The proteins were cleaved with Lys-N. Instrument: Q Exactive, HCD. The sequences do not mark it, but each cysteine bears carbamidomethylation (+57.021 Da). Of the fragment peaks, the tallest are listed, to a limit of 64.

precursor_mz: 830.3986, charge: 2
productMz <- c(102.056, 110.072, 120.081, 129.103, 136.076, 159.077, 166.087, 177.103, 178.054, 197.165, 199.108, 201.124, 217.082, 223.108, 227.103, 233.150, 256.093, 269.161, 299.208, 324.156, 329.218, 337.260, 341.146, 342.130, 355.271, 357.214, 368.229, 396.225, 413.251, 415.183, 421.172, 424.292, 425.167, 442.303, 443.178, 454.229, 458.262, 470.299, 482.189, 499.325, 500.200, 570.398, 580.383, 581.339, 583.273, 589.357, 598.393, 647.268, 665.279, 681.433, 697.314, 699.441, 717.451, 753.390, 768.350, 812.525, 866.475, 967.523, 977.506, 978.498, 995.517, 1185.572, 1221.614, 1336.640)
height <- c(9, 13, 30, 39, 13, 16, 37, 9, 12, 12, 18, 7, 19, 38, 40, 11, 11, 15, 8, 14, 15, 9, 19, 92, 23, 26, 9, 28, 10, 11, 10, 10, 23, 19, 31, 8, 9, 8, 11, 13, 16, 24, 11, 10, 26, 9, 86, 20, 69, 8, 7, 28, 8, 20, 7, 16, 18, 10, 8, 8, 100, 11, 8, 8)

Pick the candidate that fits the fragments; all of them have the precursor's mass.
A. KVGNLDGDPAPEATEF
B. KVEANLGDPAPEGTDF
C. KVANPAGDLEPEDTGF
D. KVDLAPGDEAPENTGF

(C)

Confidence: 99%
Annotation:
166.09  y1 +F
223.11  y2 +G
324.16  y3 +T
665.28  y6 +PED
299.21  b3 +KVA
413.25  b4 +N
581.34  b6 +PA
753.39  b8 +GD
866.48  b9 +L
995.52  b10 +E
1221.61  b12 +PE
1336.64  b13 +D
421.17  y4-H2O
647.27  y6-H2O
396.23  b4-NH3
977.51  b10-H2O
978.50  b10-NH3
967.52  a10
341.15  internal PAGD
342.13  internal PED
415.18  internal GDLE
443.18  internal PEDT
454.23  internal PAGDL
500.20  internal PEDTG
583.27  internal PAGDLE
102.06  immonium E
120.08  immonium F